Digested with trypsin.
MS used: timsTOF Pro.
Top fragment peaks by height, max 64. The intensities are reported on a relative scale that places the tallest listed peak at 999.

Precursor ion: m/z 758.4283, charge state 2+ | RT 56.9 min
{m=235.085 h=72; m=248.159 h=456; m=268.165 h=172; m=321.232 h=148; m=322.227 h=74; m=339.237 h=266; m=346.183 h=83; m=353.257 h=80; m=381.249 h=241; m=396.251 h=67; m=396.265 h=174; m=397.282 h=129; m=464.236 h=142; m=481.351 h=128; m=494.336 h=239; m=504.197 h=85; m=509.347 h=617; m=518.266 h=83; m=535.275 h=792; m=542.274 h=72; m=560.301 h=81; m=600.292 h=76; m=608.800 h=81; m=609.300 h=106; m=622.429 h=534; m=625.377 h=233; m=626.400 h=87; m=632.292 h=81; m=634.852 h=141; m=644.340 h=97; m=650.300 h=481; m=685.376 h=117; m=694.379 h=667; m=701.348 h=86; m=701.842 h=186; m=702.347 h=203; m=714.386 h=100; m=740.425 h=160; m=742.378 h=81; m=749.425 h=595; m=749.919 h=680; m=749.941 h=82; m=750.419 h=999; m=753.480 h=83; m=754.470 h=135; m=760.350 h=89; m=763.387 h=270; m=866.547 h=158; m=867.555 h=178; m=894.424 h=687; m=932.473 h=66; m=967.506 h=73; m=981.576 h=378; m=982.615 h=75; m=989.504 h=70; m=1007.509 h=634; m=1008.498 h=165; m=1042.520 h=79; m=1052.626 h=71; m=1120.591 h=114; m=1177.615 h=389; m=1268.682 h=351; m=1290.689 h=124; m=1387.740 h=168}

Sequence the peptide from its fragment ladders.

The precursor appears at m/z 758.4283 with charge 2+; its neutral mass is 1514.842 Da.

y ions, from the C-terminus, starting at water plus a proton (19.018):
y2 248.159: +229.141 = possibly K + T (order not shown)
y4 464.236: +216.077 = possibly D + T, or E + S (order not shown)
y5 535.275: +71.039 = A
y6 650.300: +115.025 = D
y7 763.387: +113.087 = L/I
y8 894.424: +131.037 = M
y9 1007.509: +113.085 = L/I
y10 1120.591: +113.082 = L/I
y11 1177.615: +57.024 = G
y12 1290.689: +113.074 = L/I
y13 1387.740: +97.051 = P
Last y ion to MH+: 128.11 = K

b ions: N-terminus first, starting mass one proton (1.007):
b 339.237: +338.230 = a gap, left open
b 396.265: +57.028 = G
b 509.347: +113.082 = L/I
b 622.429: +113.082 = L/I
b 753.480: +131.051 = M
b 866.547: +113.067 = L/I
b 981.576: +115.029 = D
b 1052.626: +71.050 = A
b 1268.682: +216.056 = possibly D + T, or E + S (order not shown)
MH+ minus water minus the last b ion: 229.16 = possibly K + T (order not shown)

Sequence with mass gaps: KPLGLLMLDA(216.056 Da)(229.141 Da). L is written for L/I.

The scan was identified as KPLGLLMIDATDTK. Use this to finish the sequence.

The gap of 216.056 is TD, calculated 216.075.
The gap of 229.141 is TK, calculated 229.143.
Its calculated mass is 1514.838 Da, and the precursor gives 1514.842.

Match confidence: almost certain
Peak labels: y2 at 248.159 | y4 at 464.236 | y5 at 535.275 | y6 at 650.300 | y7 at 763.387 | y8 at 894.424 | y9 at 1007.509 | y10 at 1120.591 | y11 at 1177.615 | y12 at 1290.689 | y13 at 1387.740 | y13++ at 694.379 | b3 at 339.237 | b4 at 396.265 | b5 at 509.347 | b6 at 622.429 | b7 at 753.480 | b8 at 866.547 | b9 at 981.576 | b10 at 1052.626 | b12 at 1268.682 | b12++ at 634.852 | b13++ at 685.376 | y6-H2O at 632.292 | y9-H2O at 989.504 | b3-H2O at 321.232 | a5 at 481.351 | precursor-H2O++ at 749.425 | precursor-NH3++ at 749.919 | int(PLG) at 268.165 | int(PLGL) at 381.249 | int(LGLL) at 397.282 | int(PLGLL) at 494.336 | int(PLGLLM) at 625.377 | precursor-NH3++ isotope at 750.419